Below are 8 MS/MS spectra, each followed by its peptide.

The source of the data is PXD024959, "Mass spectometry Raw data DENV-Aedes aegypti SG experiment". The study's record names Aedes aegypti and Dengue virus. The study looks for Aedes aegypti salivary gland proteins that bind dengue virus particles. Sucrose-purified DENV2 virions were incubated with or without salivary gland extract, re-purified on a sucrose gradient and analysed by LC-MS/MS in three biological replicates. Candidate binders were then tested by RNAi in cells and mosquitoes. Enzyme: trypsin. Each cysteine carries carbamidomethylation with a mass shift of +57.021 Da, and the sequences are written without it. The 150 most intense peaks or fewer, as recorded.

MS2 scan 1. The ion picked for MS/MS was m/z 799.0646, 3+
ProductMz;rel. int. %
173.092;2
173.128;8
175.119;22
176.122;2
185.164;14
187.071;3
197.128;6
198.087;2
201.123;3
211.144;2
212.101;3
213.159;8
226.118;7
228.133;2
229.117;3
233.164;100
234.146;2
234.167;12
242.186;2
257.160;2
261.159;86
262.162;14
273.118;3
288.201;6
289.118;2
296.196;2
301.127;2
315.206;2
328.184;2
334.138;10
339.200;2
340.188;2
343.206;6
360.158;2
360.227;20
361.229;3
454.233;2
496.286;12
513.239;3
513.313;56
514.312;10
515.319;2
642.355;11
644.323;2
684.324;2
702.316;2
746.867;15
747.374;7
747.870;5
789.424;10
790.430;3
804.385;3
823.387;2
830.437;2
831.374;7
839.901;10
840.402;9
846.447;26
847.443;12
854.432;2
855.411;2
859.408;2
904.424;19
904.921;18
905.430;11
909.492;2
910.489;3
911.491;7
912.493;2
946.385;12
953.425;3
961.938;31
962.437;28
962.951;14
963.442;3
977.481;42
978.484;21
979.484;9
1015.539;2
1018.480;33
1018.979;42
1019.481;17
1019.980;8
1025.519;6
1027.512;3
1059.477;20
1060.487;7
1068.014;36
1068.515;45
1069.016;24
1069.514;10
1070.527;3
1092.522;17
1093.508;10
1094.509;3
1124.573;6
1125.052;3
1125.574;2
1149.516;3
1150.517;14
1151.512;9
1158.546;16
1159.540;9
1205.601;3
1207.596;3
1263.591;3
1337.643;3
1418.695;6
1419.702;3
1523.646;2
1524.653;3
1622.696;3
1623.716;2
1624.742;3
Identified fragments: 175.119 is y1 | 288.201 is y2 | 513.313 is y4 | 257.160 is y4(2+) | 642.355 is y5 | 789.424 is y6 | 846.447 is y7 | 977.481 is y8 | 1205.601 is y10 | 746.867 is y12(2+) | 804.385 is y13(2+) | 839.901 is y14(2+) | 904.424 is y15(2+) | 961.938 is y16(2+) | 1018.480 is y17(2+) | 1068.014 is y18(2+) | 261.159 is b2 | 360.227 is b3 | 1418.695 is b12 | 496.286 is y4-NH3 | 953.425 is y16-NH3(2+) | 233.164 is a2 | 185.164 is internal LV-CO | 187.071 is internal AD | 201.123 is internal LD-CO | 213.159 is internal LV | 226.118 is internal PQ | 229.117 is internal LD | 328.184 is internal VLD | 334.138 is internal GFE | 339.200 is internal PQI | 360.158 is internal MLD | 176.122 is y1+i | 234.167 is a2+i | 262.162 is b2+i | 361.229 is b3+i | 514.312 is y4+i | 515.319 is y4+2i | 747.374 is y12(2+)+i | 747.870 is y12(2+)+2i | 790.430 is y6+i | 840.402 is y14(2+)+i | 904.921 is y15(2+)+i | 905.430 is y15(2+)+2i | 962.437 is y16(2+)+i | 978.484 is y8+i | 979.484 is y8+2i | 1018.979 is y17(2+)+i | 1019.481 is y17(2+)+2i | 1019.980 is y17(2+)+3i | 1068.515 is y18(2+)+i | 1069.016 is y18(2+)+2i | 1069.514 is y18(2+)+3i | 1419.702 is b12+i
Top hit: FLVLDEADRMLDMGFEPQIR
Confidence: 0.99
Precursor error: +0.3 ppm
Order taken from the database: F1-L2, R9-M10, L11-D12, P17-Q18

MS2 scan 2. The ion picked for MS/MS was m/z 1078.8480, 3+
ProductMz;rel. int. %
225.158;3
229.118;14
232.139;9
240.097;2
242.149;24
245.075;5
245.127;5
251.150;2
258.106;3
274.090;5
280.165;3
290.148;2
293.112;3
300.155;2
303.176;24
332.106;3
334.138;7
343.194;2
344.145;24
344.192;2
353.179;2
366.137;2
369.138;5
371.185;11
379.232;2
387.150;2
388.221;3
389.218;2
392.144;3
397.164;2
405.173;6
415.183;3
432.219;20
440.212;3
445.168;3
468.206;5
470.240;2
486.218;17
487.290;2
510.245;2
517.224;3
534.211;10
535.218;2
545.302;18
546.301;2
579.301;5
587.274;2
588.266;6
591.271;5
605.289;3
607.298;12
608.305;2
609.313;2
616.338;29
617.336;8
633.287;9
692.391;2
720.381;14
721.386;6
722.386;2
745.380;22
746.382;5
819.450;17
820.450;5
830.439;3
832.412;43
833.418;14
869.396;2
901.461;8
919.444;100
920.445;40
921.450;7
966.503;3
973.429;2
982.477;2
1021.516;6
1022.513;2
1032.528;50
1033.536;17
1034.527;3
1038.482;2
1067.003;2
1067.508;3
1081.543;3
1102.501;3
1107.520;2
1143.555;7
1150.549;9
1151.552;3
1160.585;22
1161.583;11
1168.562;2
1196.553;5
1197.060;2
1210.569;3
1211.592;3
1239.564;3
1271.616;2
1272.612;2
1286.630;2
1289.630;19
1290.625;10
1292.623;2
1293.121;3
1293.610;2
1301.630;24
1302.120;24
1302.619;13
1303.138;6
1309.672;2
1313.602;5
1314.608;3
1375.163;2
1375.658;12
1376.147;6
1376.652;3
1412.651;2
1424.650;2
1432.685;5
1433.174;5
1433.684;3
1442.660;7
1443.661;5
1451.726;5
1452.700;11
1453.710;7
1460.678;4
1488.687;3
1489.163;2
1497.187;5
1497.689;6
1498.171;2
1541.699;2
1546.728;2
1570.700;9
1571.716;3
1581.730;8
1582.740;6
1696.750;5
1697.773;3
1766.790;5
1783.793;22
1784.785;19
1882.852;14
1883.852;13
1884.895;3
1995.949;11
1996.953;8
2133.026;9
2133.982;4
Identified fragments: 232.139 is y2 | 303.176 is y3 | 432.219 is y4 | 545.302 is y5 | 616.338 is y6 | 745.380 is y7 | 832.412 is y8 | 919.444 is y9 | 1032.528 is y10 | 1160.585 is y11 | 1289.630 is y12 | 1452.700 is y13 | 1581.730 is y14 | 1696.750 is y15 | 1783.793 is y16 | 1882.852 is y17 | 1995.949 is y18 | 1067.003 is y19(2+) | 1196.553 is y21(2+) | 1301.630 is y23(2+) | 1375.163 is y24(2+) | 1497.187 is y26(2+) | 1546.728 is y27(2+) | 242.149 is b3 | 486.218 is b5 | 633.287 is b6 | 1239.564 is b11 | 1451.726 is b13 | 1143.555 is y11-NH3 | 1271.616 is y12-H2O | 1107.520 is y20-H2O(2+) | 1292.623 is y23-H2O(2+) | 1488.687 is y26-NH3(2+) | 353.179 is b4-H2O | 468.206 is b5-H2O | 605.289 is a6 | 229.118 is internal VE | 240.097 is internal EQ-H2O | 245.075 is internal ED | 245.127 is internal FP | 251.150 is internal HL | 258.106 is internal EQ | 293.112 is internal EY | 300.155 is internal AVE | 332.106 is internal SDE | 344.145 is internal VED | 392.144 is internal EDF | 397.164 is internal CVH | 415.183 is internal AVED | 470.240 is internal PLCV | 510.245 is internal LCVH | 607.298 is internal PLCVH | 720.381 is internal PLCVHL | 546.301 is y5+i | 608.305 is internal PLCVH+i | 617.336 is y6+i | 721.386 is internal PLCVHL+i | 722.386 is internal PLCVHL+2i | 746.382 is y7+i | 833.418 is y8+i | 920.445 is y9+i | 921.450 is y9+2i | 1033.536 is y10+i | 1067.508 is y19(2+)+i | 1161.583 is y11+i | 1197.060 is y21(2+)+i | 1272.612 is y12-H2O+i | 1290.625 is y12+i | 1293.121 is y23-H2O(2+)+i | 1302.120 is y23(2+)+i | 1302.619 is y23(2+)+2i | 1453.710 is y13+i | 1497.689 is y26(2+)+i | 1582.740 is y14+i | 1784.785 is y16+i | 1883.852 is y17+i | 1996.953 is y18+i
Top hit: AAVEDFPLCVHLVSDEYEQLSSEALEAGR
Confidence: 0.99
Precursor error: +1.1 ppm
Organism: Aedes aegypti
Order taken from the database: E4-D5, P7-L8, C9-V10, G28-R29

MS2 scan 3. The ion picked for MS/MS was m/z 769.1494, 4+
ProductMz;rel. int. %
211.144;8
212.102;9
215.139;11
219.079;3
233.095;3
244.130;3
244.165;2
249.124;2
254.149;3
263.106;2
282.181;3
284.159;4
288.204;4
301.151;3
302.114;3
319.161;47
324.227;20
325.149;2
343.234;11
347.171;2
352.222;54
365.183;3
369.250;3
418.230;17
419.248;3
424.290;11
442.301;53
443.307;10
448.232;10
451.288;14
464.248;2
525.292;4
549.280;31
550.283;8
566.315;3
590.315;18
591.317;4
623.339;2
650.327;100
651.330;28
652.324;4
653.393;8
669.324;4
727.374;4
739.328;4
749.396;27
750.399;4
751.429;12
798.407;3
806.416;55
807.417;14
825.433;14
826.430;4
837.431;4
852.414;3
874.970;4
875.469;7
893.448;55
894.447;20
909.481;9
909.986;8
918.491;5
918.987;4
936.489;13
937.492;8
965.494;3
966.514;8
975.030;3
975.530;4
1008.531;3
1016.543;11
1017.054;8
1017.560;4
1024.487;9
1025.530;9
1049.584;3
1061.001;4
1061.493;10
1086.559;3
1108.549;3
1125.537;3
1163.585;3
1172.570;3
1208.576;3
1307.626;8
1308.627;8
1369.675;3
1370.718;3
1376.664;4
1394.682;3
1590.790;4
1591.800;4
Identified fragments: 288.204 is y2 | 448.232 is y3 | 549.280 is y4 | 650.327 is y5 | 749.396 is y6 | 806.416 is y7 | 893.448 is y8 | 1024.487 is y9 | 1125.537 is y10 | 215.139 is b2 | 343.234 is b3 | 442.301 is b4 | 653.393 is b6 | 419.248 is b8(2+) | 825.433 is b15(2+) | 874.970 is b16(2+) | 918.491 is b17(2+) | 975.030 is b18(2+) | 424.290 is b4-H2O | 909.481 is b17-H2O(2+) | 966.514 is b18-NH3(2+) | 1016.543 is b19-H2O(2+) | 212.102 is internal PN | 219.079 is internal MS | 233.095 is internal TM | 244.130 is internal SGV | 443.307 is b4+i | 550.283 is y4+i | 651.330 is y5+i | 750.399 is y6+i | 807.417 is y7+i | 875.469 is b16(2+)+i | 894.447 is y8+i | 909.986 is b17-H2O(2+)+i | 918.987 is b17(2+)+i | 975.530 is b18(2+)+i
Top hit: TLKVPNPSYGDLNHLVSLTMSGVTTCLR
Confidence: 0.99
Precursor error: -1.7 ppm
Order taken from the database: T1-L2, P5-N6, P7-S8, Y9-L15, L27-R28

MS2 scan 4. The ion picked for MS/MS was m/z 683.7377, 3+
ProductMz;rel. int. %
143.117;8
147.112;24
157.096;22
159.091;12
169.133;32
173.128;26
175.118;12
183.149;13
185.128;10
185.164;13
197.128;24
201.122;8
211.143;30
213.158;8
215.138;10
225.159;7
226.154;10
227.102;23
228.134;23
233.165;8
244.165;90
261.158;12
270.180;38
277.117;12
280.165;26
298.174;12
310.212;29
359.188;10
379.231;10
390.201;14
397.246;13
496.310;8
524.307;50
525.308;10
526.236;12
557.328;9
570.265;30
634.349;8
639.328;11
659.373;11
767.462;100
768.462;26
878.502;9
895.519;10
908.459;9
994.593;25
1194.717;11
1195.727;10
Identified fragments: 147.112 is y1 | 244.165 is y2 | 359.188 is y3 | 557.328 is y5 | 767.462 is y7 | 895.519 is y8 | 994.593 is y9 | 157.096 is b2 | 270.180 is b3 | 659.373 is b6 | 226.154 is y2-H2O | 169.133 is internal PV-CO | 173.128 is internal VT-CO | 183.149 is internal IP-CO | 185.164 is internal VL-CO | 197.128 is internal PV | 201.122 is internal VT | 211.143 is internal IP | 213.158 is internal VL | 228.134 is internal VQ | 233.165 is internal LF-CO | 261.158 is internal LF | 277.117 is internal FE | 280.165 is internal PVT-H2O | 298.174 is internal PVT | 310.212 is internal IPV | 390.201 is internal LFE | 496.310 is internal PVTVV | 524.307 is internal PIVVD | 525.308 is internal PIVVD+i | 768.462 is y7+i
Top hit: GVLFEIPVTVVQPIVVDPK
Confidence: 0.99
Precursor error: -0.4 ppm
Order taken from the database: G1-V2, F4-I6, P7-V10, P13-I14

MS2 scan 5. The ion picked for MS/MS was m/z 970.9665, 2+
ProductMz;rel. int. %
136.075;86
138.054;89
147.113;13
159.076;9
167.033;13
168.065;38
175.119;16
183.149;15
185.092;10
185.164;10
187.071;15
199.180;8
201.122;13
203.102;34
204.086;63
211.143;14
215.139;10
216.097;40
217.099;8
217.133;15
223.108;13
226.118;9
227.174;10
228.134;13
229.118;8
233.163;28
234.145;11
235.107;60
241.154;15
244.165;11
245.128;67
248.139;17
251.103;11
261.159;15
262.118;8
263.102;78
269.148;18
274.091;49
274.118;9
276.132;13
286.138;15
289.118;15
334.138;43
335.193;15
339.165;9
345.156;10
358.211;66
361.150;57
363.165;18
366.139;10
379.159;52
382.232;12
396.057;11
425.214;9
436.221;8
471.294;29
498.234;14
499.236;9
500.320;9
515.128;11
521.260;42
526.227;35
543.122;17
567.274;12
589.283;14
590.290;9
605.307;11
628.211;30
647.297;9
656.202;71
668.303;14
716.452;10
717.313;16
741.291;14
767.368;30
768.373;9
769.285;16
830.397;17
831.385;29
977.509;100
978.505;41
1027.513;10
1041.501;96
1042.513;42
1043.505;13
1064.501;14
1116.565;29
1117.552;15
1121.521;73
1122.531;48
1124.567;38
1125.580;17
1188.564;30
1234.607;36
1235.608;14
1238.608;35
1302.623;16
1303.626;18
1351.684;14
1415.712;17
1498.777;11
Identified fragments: 147.113 is y1 | 234.145 is y2 | 335.193 is y3 | 668.303 is y5 | 831.385 is y6 | 1041.501 is y8 | 521.260 is y8(2+) | 1188.564 is y9 | 1302.623 is y10 | 1415.712 is y11 | 251.103 is b2 | 379.159 is b3 | 526.227 is b4 | 767.368 is y6-CH4SO | 977.509 is y8-CH4SO | 1498.777 is y12-CH4SO | 361.150 is b3-H2O | 223.108 is a2 | 498.234 is a4 | 345.156 is internal SQF-H2O | 358.211 is internal FPI | 363.165 is internal SQF | 136.075 is imm(Y) | 499.236 is a4+i | 768.373 is y6-CH4SO+i | 978.505 is y8-CH4SO+i | 1042.513 is y8+i | 1303.626 is y10+i
Top hit: YSQFINFPIYM(ox)WTSK
Confidence: 0.99
Precursor error: +0.3 ppm
Organism: Aedes aegypti
Order taken from the database: Y1-S2, P8-I9, M11-W12

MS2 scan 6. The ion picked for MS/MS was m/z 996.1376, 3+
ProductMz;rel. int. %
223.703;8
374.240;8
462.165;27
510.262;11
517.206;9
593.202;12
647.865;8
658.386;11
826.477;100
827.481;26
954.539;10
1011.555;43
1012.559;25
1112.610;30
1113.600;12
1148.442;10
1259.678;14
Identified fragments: 374.240 is y4 | 658.386 is y8 | 826.477 is y10 | 954.539 is y12 | 1011.555 is y13 | 1112.610 is y14 | 1259.678 is y15 | 462.165 is b4 | 593.202 is b5 | 1148.442 is b10 | 827.481 is y10+i | 1012.559 is y13+i
Top hit: MTNDMPEISEMITSFFTGGAPAAAAAGAVK
Confidence: 0.90
Precursor error: -0.4 ppm
Organism: Aedes aegypti
Order taken from the database: M1-D4, P6-E10, M11-F15, G19-A20, P21-A22, G27-K30

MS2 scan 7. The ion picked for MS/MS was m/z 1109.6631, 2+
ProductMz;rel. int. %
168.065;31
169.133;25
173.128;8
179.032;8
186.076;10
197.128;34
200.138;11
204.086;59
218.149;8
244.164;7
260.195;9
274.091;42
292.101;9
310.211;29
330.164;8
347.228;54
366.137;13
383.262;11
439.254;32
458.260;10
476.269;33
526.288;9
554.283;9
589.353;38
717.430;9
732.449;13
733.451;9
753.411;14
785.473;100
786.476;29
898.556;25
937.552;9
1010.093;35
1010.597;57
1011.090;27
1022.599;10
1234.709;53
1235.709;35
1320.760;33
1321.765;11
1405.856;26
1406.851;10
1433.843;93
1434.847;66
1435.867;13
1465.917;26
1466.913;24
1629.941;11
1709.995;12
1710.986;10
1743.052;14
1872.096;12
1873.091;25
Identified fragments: 260.195 is y2 | 347.228 is y3 | 476.269 is y4 | 589.353 is y5 | 785.473 is y7 | 898.556 is y8 | 1465.917 is y13 | 1709.995 is y15 | 1010.093 is y18(2+) | 200.138 is b2 | 753.411 is b7 | 1022.599 is b9 | 1320.760 is b12 | 1433.843 is b13 | 717.430 is b13(2+) | 1629.941 is b15 | 1743.052 is b16 | 1872.096 is b17 | 458.260 is y4-H2O | 1405.856 is a13 | 169.133 is internal PV-CO | 197.128 is internal PV | 310.211 is internal PVL | 330.164 is internal LES | 439.254 is internal PVLE | 526.288 is internal PVLES | 554.283 is internal PVLED | 786.476 is y7+i | 1010.597 is y18(2+)+i | 1011.090 is y18(2+)+2i | 1321.765 is b12+i | 1406.851 is a13+i | 1434.847 is b13+i | 1466.913 is y13+i | 1710.986 is y15+i | 1873.091 is b17+i
Top hit: AKPVLEDLRQGLLPVLESLK
Confidence: 0.99
Precursor error: +0.9 ppm
Organism: Bos taurus
Order taken from the database: A1-K2, P3-L5, E6-D7, L8-R9, Q10-L12, P14-V15, L19-K20

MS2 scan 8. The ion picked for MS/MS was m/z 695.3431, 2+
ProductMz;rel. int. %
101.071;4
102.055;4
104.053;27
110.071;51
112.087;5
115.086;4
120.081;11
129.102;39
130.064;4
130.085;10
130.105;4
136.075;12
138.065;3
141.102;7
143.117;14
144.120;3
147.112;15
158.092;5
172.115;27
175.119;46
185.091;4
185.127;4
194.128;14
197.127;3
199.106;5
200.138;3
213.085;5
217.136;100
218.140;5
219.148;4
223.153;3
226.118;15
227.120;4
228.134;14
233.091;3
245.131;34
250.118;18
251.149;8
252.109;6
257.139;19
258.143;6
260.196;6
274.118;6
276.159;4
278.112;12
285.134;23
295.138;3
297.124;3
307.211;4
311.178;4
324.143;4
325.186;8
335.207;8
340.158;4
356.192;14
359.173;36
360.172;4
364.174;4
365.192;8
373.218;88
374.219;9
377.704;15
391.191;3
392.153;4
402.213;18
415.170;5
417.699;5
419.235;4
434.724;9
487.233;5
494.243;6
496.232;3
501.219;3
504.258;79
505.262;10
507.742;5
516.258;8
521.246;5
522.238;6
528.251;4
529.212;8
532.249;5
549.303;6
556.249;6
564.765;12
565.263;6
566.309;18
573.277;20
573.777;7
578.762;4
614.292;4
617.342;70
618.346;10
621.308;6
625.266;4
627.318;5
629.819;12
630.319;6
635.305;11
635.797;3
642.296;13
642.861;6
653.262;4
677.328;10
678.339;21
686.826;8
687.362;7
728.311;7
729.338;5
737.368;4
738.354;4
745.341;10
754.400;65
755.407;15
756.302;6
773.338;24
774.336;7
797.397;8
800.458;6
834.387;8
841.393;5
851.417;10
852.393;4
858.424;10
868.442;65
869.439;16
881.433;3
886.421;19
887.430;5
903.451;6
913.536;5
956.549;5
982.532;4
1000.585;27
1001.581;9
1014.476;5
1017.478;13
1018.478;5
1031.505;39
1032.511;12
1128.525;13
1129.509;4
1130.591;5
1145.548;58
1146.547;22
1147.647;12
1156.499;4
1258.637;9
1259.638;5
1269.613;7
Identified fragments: 175.119 is y1 | 373.218 is y3 | 504.258 is y4 | 617.342 is y5 | 754.400 is y6 | 377.704 is y6(2+) | 868.442 is y7 | 434.724 is y7(2+) | 1031.505 is y8 | 516.258 is y8(2+) | 1145.548 is y9 | 573.277 is y9(2+) | 1258.637 is y10 | 629.819 is y10(2+) | 245.131 is b2 | 359.173 is b3 | 522.238 is b4 | 773.338 is b6 | 886.421 is b7 | 158.092 is y1-NH3 | 356.192 is y3-NH3 | 487.233 is y4-NH3 | 737.368 is y6-NH3 | 851.417 is y7-NH3 | 1014.476 is y8-NH3 | 507.742 is y8-NH3(2+) | 1128.525 is y9-NH3 | 564.765 is y9-NH3(2+) | 621.308 is y10-NH3(2+) | 217.136 is a2 | 494.243 is a4 | 745.341 is a6 | 858.424 is a7 | 686.826 is p-NH3(2+) | 199.106 is internal PT | 200.138 is internal LN-CO | 223.153 is internal HL-CO | 228.134 is internal LN | 250.118 is internal NY-CO | 251.149 is internal HL | 252.109 is internal NH | 278.112 is internal NY | 365.192 is internal NHL | 392.153 is internal NYN | 415.170 is internal YNH | 496.232 is internal NHLM | 528.251 is internal YNHL | 529.212 is internal NYNH | 104.053 is imm(M) | 110.071 is imm(H) | 112.087 is imm(R-NH3) | 136.075 is imm(Y) | 218.140 is a2+i | 374.219 is y3+i | 505.262 is y4+i | 565.263 is y9-NH3(2+)+i | 573.777 is y9(2+)+i | 618.346 is y5+i | 630.319 is y10(2+)+i | 755.407 is y6+i | 774.336 is b6+i | 869.439 is y7+i | 887.430 is b7+i | 1032.511 is y8+i | 1146.547 is y9+i | 1259.638 is y10+i
Top hit: MLNYNHLMPTR
Confidence: 0.99
Precursor error: +1.7 ppm
Organism: Aedes aegypti
Order taken from the database: P9-T10